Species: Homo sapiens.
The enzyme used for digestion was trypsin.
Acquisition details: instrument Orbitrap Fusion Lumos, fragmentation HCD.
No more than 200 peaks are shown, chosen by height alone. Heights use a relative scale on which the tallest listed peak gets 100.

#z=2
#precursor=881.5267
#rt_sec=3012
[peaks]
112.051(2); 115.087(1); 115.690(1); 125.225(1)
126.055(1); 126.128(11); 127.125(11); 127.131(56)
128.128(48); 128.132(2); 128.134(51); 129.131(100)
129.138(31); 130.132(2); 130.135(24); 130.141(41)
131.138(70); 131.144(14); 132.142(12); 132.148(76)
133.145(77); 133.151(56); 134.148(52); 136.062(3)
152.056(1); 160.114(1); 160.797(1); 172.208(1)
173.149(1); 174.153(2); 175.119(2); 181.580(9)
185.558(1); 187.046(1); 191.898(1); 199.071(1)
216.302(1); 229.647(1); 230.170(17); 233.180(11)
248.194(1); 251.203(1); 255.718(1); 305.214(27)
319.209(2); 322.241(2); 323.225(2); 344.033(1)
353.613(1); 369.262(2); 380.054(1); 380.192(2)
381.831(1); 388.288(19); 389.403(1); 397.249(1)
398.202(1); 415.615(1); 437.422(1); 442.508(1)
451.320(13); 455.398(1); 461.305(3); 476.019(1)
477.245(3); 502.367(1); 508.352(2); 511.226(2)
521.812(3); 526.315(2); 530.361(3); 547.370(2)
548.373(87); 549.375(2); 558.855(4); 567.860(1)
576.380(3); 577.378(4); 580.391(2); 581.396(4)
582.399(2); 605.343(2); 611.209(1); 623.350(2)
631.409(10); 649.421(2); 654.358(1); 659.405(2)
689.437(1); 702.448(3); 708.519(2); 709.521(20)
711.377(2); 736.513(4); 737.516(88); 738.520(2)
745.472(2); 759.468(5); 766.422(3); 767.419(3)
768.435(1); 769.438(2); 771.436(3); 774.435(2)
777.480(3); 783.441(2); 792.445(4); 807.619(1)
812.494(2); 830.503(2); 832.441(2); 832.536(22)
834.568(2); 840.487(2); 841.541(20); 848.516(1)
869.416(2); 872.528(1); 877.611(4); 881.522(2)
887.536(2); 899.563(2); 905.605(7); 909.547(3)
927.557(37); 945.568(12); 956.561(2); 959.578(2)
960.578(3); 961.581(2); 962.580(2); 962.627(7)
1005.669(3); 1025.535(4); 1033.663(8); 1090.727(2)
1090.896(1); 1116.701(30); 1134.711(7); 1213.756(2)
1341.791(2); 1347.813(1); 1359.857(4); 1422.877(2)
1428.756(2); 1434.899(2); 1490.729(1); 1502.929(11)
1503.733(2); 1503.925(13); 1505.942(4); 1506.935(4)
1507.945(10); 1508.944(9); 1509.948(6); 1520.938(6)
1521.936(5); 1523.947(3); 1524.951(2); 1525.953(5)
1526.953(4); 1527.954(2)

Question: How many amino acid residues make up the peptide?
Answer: Peptide length = 8 residues.

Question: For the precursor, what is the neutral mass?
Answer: The value is 1761.039 Da, the product of (m/z − 1.00728) and 2.

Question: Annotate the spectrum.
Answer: 451.320 [y1 +K[+304.2071]], 548.373 [y2 +P], 1025.535 [y7], 737.516 [b1 +[+304.2071]-K[+304.2071]], 834.568 [b2 +P], 905.605 [b3 +A], 962.627 [b4 +G], 1033.663 [b5 +A], 530.361 [y2-H2O], 631.409 [y3-H3PO4], 711.377 [y3-H2O], 702.448 [y4-H3PO4], 759.468 [y5-H3PO4], 830.503 [y6-H3PO4], 927.557 [y7-H3PO4], 1116.701 [b6-H3PO4], 558.855 [b6-H3PO4²⁺], 1213.756 [b7-H3PO4], 709.521 [a1], 877.611 [a3], 1005.669 [a5], 832.536 [p-H3PO4²⁺], 872.528 [p-H2O²⁺], 881.522 [p²⁺], 305.214 [cleaved tag], 126.128 [tag reporter], 127.125 [tag reporter], 127.131 [tag reporter], 128.128 [tag reporter], 128.132 [tag reporter], 128.134 [tag reporter], 129.131 [tag reporter], 129.138 [tag reporter], 130.132 [tag reporter], 130.135 [tag reporter], 130.141 [tag reporter], 131.138 [tag reporter], 131.144 [tag reporter], 132.142 [tag reporter], 132.148 [tag reporter], 133.145 [tag reporter], 133.151 [tag reporter], 134.148 [tag reporter], 549.375 [y2+i], 738.520 [b1+i]

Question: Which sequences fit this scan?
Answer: [+304.2071]-K[+304.2071]PAGAT[+79.9663]PK[+304.2071] [confident, 99%]

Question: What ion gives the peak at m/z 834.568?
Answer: m/z 834.568 = b2; the first 2 residues (KP), charge 1+.